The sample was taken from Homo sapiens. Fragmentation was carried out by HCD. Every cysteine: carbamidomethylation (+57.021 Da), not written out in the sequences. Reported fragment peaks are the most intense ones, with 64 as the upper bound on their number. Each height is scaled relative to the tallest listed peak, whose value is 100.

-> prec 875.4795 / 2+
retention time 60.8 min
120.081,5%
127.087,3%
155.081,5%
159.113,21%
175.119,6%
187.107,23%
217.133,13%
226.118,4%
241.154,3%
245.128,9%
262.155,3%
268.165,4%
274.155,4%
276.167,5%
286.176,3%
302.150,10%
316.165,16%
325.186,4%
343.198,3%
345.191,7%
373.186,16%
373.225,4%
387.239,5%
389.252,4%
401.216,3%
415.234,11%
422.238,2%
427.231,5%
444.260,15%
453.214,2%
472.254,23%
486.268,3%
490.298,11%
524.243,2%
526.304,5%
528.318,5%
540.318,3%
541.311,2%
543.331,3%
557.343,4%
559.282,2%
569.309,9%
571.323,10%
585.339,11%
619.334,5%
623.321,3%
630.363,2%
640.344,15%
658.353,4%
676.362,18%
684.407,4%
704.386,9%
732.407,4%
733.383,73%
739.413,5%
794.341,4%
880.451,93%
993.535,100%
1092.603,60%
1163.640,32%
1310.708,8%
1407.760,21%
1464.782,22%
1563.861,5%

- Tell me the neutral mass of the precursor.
  1748.944 Da, obtained as 2 × (m/z − 1.00728).

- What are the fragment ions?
  m/z 120.081: imm. F
m/z 127.087: GP-28 internal
m/z 155.081: GP internal
m/z 159.113: a2
m/z 175.119: y1
m/z 187.107: b2
m/z 217.133: PF-28 internal
m/z 245.128: PF internal
m/z 268.165: b3-18
m/z 276.167: y2
m/z 286.176: b3
m/z 302.150: GPF internal
m/z 316.165: PFA internal
m/z 325.186: b4-18
m/z 343.198: b4
m/z 373.186: GPFA internal
m/z 389.252: y3
m/z 401.216: VGPF internal
m/z 415.234: PFAV internal
m/z 422.238: b5-18
m/z 490.298: y4
m/z 528.318: PFAVL internal
m/z 569.309: b6-18
m/z 619.334: y5
m/z 630.363: a7
m/z 640.344: b7-18
m/z 658.353: b7
m/z 676.362: y6
m/z 704.386: y13^2
m/z 733.383: y7
m/z 739.413: b8-18
m/z 880.451: y8
m/z 993.535: y9
m/z 1092.603: y10
m/z 1163.640: y11
m/z 1310.708: y12
m/z 1407.760: y13
m/z 1464.782: y14
m/z 1563.861: y15

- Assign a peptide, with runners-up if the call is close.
  SVVGPFAVLFGGETLTR
How sure: 99%

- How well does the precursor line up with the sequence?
  The calculated m/z equals 875.4803; accordingly, the error equals -1.0 ppm.